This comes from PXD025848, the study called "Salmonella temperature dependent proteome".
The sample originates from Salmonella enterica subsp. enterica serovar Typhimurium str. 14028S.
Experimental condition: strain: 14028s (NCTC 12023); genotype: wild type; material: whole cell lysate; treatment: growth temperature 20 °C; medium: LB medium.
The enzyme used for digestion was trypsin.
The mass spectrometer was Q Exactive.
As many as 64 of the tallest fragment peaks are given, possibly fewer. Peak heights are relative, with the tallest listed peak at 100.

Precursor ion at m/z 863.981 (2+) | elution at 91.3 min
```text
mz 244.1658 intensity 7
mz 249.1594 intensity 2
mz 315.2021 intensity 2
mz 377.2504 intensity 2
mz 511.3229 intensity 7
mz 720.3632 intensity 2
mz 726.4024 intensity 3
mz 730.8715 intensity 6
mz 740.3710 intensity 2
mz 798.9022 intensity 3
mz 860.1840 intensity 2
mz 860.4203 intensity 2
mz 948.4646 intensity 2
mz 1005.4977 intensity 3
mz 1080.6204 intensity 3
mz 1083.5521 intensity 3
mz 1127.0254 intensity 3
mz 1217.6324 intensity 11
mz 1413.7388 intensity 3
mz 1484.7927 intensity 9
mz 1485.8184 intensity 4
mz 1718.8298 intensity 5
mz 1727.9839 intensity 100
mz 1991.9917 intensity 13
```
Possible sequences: {"YLLEQGYHVIPVAPK": "strong"}
Monoisotopic mass: 1725.9454 Da
Intensity explained: 10%
Bonds covered: 4 of 14
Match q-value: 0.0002
Precursor neutral mass: 1725.947 Da
Order not fixed by the main ion series: Y1-Q5, G6-I10, P11-V12, P14-K15
Ion assignments: 244.1658 (y2), 249.1594 (a2), 315.2021 (y3), 511.3229 (y5), 1080.6204 (y10)